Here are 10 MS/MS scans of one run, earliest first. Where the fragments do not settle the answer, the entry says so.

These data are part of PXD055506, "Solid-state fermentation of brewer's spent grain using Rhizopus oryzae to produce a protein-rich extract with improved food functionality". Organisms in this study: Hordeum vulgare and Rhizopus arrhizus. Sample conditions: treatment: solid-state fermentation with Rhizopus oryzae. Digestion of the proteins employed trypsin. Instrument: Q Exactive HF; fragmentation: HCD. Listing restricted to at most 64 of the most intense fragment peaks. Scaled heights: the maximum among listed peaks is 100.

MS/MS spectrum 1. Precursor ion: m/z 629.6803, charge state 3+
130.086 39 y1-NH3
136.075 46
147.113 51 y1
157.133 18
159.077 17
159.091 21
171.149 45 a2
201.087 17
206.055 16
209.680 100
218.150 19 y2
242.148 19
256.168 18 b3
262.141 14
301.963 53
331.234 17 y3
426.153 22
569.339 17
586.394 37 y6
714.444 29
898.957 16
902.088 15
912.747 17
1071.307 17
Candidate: VVGTNETSAEALQAAIIAK picked at isotope +1 90%
Explained intensity: 33% | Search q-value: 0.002 | Species: Rhizopus oryzae

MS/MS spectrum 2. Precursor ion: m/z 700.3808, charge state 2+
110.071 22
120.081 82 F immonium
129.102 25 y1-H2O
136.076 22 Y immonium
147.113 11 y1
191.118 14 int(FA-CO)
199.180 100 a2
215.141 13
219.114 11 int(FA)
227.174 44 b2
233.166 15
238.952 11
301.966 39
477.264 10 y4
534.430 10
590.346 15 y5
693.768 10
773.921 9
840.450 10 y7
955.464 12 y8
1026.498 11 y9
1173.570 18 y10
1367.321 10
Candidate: ILFADSYLTQTK 99%
Explained intensity: 74% | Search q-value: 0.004

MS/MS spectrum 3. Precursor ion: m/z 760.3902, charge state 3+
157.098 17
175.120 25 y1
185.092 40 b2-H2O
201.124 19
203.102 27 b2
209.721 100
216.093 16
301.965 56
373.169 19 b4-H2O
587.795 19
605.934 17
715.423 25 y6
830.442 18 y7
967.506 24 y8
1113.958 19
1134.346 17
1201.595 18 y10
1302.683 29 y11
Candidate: TTTSVIGTSQTSFHDALAWVR picked at isotope +1 90%
Explained intensity: 45% | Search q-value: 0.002

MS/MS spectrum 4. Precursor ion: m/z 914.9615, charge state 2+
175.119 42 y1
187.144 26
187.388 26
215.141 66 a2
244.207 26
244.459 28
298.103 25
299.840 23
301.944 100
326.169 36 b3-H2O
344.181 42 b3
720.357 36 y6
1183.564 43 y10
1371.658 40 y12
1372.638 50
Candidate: ELTITSTFTNPYGIDR picked at isotope +1 90%
Explained intensity: 50% | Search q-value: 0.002

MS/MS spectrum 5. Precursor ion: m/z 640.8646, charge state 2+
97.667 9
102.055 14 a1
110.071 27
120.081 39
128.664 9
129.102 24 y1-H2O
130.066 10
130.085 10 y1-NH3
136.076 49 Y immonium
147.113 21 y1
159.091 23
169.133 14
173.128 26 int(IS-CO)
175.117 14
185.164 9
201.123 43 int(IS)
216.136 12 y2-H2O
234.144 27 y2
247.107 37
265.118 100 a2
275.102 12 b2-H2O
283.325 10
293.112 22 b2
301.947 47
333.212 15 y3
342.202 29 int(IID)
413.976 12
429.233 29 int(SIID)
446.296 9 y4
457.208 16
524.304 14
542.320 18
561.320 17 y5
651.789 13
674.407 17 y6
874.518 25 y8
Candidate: EYISIIDIVSK picked at isotope +1 99%
Explained intensity: 61% | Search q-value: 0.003

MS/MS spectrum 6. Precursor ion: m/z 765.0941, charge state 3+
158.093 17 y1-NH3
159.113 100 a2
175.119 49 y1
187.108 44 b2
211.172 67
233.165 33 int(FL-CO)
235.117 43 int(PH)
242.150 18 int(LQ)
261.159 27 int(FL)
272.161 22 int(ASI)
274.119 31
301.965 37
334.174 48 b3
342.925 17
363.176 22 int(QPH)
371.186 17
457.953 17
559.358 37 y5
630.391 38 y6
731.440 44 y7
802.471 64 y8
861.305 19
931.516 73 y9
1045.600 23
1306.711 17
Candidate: SVFLQPHQIAQLEATASIALR 90%
Explained intensity: 74%

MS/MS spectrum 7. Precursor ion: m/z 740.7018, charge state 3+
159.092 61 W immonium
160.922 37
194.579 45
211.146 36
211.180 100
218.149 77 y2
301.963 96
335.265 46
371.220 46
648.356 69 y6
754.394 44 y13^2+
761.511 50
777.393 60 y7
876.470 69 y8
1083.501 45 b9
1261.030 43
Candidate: TTVHSWLEELM(+15.99)VETSEIAK picked at isotope +1 90%
Explained intensity: 46% | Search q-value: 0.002

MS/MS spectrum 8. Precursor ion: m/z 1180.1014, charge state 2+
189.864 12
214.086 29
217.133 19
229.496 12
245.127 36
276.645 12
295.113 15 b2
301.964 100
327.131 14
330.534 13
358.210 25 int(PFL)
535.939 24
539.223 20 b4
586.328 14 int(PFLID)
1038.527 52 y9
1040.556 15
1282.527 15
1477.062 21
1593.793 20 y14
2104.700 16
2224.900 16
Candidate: FM(+15.99)PFLIDVNNLPGNFIYATR picked at isotope +1 60%

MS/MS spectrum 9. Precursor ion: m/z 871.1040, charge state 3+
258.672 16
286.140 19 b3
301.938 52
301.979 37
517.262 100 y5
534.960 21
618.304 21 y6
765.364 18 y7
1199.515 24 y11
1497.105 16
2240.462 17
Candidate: GLDVSTLLAANLGSVDDGFFTPGSEK picked at isotope +1 60%

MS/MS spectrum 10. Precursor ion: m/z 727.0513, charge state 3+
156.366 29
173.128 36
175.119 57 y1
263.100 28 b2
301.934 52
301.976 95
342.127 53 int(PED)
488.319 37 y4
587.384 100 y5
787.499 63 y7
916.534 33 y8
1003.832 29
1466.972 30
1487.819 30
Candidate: FDTPFPEDLSLESLVSLLR picked at isotope +1 90%
Explained intensity: 55% | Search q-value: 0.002